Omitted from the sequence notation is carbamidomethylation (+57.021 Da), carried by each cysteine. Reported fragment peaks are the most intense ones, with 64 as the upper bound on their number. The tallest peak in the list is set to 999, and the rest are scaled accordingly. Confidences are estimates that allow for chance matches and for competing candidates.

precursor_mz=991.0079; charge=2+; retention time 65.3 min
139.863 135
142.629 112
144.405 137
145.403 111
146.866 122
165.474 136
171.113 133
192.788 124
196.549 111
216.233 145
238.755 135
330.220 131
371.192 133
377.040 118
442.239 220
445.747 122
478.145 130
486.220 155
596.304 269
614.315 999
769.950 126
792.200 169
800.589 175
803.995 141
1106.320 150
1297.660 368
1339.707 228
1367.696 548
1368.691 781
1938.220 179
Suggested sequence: AVAEELAPERGIMPPGSEK
Match confidence: very likely, 90%
Modified residues: none
Elemental formula: C85H141N23O29S
Theoretical neutral mass: 1979.9986 Da
Share of listed intensity explained: 53%
Cleavages seen: 5 of 18
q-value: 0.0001
Explained peaks:
171.113 → b2
371.192 → b4
596.304 → y6-H2O
614.315 → y6
1297.660 → y12
1339.707 → a13
1367.696 → b13
1368.691 → y13

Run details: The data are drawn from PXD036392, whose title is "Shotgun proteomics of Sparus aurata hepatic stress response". Taxon: Sparus aurata. Digest: trypsin. The instrument in this experiment was Q Exactive.